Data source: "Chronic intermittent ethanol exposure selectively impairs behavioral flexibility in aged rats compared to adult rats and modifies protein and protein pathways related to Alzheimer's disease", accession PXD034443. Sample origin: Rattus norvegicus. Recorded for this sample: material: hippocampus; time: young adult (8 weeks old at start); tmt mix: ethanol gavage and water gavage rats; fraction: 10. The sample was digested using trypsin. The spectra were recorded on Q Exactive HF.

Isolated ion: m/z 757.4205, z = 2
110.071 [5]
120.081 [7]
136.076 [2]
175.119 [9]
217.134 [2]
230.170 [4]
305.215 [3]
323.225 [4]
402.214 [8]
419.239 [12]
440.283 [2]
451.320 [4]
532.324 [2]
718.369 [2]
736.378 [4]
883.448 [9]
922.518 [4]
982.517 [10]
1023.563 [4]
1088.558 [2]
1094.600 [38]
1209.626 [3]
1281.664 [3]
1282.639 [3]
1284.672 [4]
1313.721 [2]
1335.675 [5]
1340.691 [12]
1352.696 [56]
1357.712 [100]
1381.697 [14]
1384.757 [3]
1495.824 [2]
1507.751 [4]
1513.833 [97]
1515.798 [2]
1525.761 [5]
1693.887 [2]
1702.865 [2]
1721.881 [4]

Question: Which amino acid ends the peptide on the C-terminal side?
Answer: Arginine, R.

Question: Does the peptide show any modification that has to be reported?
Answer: Yes: a TMTpro tag on the N-terminus.

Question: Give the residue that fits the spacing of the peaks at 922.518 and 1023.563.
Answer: The difference is 101.045, which corresponds to threonine (T), residue mass 101.048.

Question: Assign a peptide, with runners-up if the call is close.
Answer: [TMTpro]-DATGSFVLPFR (very strong)

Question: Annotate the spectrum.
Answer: precursor+ at 1513.833, y10+ at 1094.600, y3+ at 419.239, b7+ at 982.517, b6+ at 883.448, y1+ at 175.119, y3-NH3+ at 402.214, Imm-F at 120.081, b5+ at 736.378, y9+ at 1023.563, y8+ at 922.518, whole tag at 305.215, y4+ at 532.324, b5-H2O+ at 718.369